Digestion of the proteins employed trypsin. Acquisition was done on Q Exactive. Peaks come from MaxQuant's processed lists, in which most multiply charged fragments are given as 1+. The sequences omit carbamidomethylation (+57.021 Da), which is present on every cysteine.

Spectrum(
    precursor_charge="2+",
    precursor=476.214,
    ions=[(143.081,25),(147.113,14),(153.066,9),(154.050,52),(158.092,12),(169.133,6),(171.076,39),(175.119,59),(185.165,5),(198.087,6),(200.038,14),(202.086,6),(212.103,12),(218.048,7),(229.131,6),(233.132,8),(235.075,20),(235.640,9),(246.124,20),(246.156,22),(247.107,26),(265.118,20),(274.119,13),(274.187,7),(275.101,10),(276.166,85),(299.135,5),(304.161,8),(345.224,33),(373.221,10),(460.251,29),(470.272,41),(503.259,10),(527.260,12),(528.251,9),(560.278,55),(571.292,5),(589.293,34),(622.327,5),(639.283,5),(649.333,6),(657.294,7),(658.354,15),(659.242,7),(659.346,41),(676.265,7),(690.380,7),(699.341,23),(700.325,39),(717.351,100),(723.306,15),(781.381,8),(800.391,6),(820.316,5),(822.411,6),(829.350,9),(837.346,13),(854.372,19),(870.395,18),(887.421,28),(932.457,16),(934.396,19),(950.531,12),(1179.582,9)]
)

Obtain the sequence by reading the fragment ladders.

With a charge of 2+, the precursor at m/z 476.214 amounts to 950.413 Da as a neutral molecule.

The y ladder begins at 19.018 (water plus a proton) and is read from the C-terminus:
y1 175.119: +156.101 = R
y2 274.187: +99.068 = V
y3 345.224: +71.037 = A
y4 460.251: +115.027 = D
y5 589.293: +129.042 = E
y6 717.351: +128.058 = Q
Delta mass, final y ion to intact peptide (MH+): 234.07 = maybe M(+15.99) + S; order not shown

From these steps alone: [gap 234.07]QEDAVR.

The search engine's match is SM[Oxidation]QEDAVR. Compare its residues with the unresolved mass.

Gap 234.07 -> SM[Oxidation] (234.067)
The whole peptide comes to 950.413 Da, against 950.413 measured.

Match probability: 0.99
What each peak is:
mz,ion
158.09,y1-NH3
171.08,b2-CH4SO
175.12,y1
235.08,b2
274.19,y2
299.14,b3-CH4SO
345.22,y3
460.25,y4
589.29,y5
699.34,y6-H2O
700.33,y6-NH3
717.35,y6
800.39,y7-CH4SO